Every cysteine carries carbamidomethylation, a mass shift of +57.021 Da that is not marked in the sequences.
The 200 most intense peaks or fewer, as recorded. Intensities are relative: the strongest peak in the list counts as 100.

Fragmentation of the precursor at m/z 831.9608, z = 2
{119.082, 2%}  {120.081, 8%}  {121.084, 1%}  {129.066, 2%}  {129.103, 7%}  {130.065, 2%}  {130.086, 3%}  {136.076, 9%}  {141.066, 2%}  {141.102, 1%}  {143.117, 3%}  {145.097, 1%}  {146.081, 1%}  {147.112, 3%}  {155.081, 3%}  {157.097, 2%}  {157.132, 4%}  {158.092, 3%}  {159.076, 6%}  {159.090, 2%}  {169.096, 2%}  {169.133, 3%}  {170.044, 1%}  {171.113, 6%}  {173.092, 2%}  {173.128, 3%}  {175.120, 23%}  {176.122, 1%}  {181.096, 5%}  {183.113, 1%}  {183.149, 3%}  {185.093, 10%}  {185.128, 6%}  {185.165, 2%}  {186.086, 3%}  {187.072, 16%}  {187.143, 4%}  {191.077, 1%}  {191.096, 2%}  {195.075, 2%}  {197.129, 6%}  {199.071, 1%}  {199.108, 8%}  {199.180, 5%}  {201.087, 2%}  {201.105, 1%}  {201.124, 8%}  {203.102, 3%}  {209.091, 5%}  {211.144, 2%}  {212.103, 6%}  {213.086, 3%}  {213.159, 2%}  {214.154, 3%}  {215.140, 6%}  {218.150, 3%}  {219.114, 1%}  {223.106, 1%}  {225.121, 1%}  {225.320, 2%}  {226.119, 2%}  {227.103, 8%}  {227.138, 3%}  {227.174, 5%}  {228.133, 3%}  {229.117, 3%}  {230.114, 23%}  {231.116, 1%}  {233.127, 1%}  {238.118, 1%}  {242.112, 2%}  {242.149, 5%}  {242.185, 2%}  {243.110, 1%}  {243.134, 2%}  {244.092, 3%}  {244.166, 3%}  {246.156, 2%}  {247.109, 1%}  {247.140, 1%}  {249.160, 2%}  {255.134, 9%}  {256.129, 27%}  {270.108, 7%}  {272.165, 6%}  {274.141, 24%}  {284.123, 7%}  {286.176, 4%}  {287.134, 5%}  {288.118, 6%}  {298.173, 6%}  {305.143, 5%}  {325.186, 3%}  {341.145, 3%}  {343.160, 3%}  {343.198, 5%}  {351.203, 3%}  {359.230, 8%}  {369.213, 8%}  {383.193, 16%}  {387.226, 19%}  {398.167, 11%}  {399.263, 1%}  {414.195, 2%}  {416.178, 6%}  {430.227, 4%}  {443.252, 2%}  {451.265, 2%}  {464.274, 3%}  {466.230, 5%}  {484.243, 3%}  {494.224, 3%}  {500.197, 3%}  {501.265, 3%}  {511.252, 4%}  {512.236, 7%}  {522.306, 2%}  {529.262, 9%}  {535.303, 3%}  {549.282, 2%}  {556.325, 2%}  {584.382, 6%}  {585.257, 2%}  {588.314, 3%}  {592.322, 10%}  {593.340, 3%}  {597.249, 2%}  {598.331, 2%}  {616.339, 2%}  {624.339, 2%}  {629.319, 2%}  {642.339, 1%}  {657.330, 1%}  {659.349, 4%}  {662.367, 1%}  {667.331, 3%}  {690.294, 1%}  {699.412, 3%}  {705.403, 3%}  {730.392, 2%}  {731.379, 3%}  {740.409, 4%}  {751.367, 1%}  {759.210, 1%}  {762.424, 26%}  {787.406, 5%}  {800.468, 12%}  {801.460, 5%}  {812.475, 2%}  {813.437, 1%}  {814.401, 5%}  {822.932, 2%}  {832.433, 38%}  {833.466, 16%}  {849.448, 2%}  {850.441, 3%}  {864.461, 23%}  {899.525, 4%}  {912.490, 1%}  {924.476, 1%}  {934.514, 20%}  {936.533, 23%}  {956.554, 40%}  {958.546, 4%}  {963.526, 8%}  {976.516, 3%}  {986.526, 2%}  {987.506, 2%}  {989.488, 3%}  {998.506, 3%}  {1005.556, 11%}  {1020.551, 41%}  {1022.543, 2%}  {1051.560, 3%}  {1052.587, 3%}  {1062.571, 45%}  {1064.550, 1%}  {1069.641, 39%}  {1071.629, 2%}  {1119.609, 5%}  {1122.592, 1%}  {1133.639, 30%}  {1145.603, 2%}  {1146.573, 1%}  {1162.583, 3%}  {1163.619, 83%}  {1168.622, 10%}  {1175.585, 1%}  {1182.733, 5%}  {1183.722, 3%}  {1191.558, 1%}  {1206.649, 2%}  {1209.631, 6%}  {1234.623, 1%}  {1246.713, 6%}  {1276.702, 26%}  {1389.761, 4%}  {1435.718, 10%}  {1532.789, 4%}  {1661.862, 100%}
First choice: TTALITGATAGIGAAFAR 99%
Mods: none; Formula: C73H123N21O23; Calculated mass: 1661.9101 Da; Precursor error: -1.8 ppm; Intensity explained: 31%; Organism: Streptomyces rimosus; Residues whose order the peaks leave open: T9-A10, A14-F16
Peaks accounted for: 120.081 = imm F, 121.084 = imm F M+1, 158.092 = y1-NH3, 175.120 = y1, 176.122 = y1 M+1, 185.093 = b2-H2O, 203.102 = b2, 212.103 = internal-TGA-H2O, 228.133 = internal-GIG, 230.114 = internal-TGA, 231.116 = internal-TGA M+1, 242.149 = internal-AGI, 246.156 = y2, 256.129 = b3-H2O, 274.141 = b3, 286.176 = internal-TAL, 343.198 = internal-ITGA, 359.230 = a4, 369.213 = b4-H2O, 387.226 = b4, 399.263 = internal-TALI, 535.303 = y5, 592.322 = y6, 705.403 = y7, 762.424 = y8, 934.514 = y10, 1005.556 = y11, 1062.571 = y12, 1145.603 = y13-H2O, 1163.619 = y13, 1276.702 = y14

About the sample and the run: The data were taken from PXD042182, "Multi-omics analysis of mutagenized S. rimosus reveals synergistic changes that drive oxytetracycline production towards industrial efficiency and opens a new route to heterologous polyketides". The sample originates from Streptomyces rimosus subsp. rimosus. Proteins were digested with trypsin. Instrument = Q Exactive HF. Note that fragments of known charge are reported as if singly charged.